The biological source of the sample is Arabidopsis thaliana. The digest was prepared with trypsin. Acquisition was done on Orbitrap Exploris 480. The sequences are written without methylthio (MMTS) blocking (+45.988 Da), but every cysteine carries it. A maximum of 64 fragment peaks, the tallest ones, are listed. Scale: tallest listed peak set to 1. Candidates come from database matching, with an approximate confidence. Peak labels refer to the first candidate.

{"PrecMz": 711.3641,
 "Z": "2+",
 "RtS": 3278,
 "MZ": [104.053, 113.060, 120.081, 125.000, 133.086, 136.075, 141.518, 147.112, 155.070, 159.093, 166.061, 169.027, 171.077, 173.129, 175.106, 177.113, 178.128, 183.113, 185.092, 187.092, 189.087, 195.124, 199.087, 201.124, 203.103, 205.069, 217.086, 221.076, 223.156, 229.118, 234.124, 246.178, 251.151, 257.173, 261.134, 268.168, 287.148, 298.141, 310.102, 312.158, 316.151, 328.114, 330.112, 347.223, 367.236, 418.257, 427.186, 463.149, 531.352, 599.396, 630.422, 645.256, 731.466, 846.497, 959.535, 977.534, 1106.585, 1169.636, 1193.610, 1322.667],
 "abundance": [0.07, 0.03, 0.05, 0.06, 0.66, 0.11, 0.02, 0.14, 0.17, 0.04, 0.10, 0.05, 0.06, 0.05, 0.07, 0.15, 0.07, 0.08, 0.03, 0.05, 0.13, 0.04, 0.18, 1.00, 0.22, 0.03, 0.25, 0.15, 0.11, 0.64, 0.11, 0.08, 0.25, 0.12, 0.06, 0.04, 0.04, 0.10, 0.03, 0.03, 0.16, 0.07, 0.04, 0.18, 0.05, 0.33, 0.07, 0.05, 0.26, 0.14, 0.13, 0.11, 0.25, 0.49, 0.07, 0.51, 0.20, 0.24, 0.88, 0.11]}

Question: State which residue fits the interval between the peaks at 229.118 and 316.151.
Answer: Peak-to-peak difference 87.033; matches serine (S), residue mass 87.032.

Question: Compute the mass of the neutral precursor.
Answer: 1420.714 Da, from (m/z − 1.00728) × 2.

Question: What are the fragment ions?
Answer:
- 147.112: y1 +K
- 246.178: y2 +V
- 347.223: y3 +T
- 531.352: y5 +LA
- 630.422: y6 +V
- 731.466: y7 +T
- 846.497: y8 +D
- 977.534: y9 +M
- 1106.585: y10 +E
- 1193.610: y11 +S
- 1322.667: y12 +E
- 229.118: b2 +VE
- 316.151: b3 +S
- 959.535: y9-H2O
- 298.141: b3-H2O
- 427.186: b4-H2O
- 201.124: a2
- 463.149: int(SEMD)
- 104.053: Imm-M

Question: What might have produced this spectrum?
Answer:
- VESEMDTVLATVK: firm, 99%

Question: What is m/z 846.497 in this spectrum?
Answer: The ion observed at m/z 846.497 is y8. It represents the last 8 residues (DTVLATVK), charge 1+.

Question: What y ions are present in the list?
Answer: y1, y2, y3, y5, y6, y7, y8, y9, y10, y11 and y12.

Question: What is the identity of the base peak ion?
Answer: m/z 201.124 corresponds to a2, i.e. the first 2 residues (VE), charge 1+, minus CO.